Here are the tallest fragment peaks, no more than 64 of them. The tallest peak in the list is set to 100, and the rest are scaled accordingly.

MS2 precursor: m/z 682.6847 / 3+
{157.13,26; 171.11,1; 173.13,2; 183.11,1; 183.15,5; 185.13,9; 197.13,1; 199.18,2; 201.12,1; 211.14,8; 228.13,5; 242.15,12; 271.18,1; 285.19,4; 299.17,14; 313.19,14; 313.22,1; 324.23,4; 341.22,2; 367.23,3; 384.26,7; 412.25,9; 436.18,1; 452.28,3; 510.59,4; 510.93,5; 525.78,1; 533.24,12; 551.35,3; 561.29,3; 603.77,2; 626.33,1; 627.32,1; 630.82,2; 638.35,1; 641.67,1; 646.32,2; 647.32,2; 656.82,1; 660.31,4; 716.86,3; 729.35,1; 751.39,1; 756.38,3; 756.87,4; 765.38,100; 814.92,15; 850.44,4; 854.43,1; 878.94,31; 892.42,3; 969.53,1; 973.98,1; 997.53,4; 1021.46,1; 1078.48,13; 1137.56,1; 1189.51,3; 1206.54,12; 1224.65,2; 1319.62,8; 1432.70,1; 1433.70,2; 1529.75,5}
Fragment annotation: -
Proposed sequence: unidentified

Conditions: The sample comes from Homo sapiens. For digestion, trypsin was used. Fragment spectra were generated by HCD and measured on Orbitrap Fusion Lumos.